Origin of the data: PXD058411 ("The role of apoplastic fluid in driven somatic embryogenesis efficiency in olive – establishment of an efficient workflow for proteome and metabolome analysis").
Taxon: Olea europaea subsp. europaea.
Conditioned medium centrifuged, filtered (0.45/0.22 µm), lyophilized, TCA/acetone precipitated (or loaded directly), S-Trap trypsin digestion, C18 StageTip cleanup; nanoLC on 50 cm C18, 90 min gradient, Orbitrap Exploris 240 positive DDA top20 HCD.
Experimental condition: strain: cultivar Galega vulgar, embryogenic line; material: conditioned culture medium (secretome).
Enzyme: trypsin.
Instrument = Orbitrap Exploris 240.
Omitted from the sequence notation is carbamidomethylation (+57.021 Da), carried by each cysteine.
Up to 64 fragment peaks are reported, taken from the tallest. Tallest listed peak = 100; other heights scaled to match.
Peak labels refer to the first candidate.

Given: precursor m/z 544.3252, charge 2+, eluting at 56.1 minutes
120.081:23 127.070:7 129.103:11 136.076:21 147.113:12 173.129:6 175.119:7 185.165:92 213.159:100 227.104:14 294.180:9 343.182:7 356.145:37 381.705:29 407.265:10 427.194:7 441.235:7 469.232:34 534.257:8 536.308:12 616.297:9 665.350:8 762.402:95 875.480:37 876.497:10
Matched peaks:
  120.081 F immonium
  129.103 y1-H2O
  147.113 y1
  185.165 a2
  213.159 b2
  227.104 PE internal
  294.180 y2
  356.145 PEE internal
  381.705 y6²⁺
  407.265 y3
  536.308 y4
  616.297 PEELF internal
  665.350 y5
  762.402 y6
  875.480 y7
First choice: VLLPEELFK, secure
Chemical formula: C53H86N10O14; Calculated mass: 1086.6325 Da; Mass error: +3.1 ppm; Explained intensity: 82%; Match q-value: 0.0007; Protein: Fasciclin-like arabinogalactan 1 (OLEA9_A015667, A0A8S0SSC1); Protein positions: 321-329; Neutral mass: 1086.636 Da; Order not shown by the fragments: V1-L2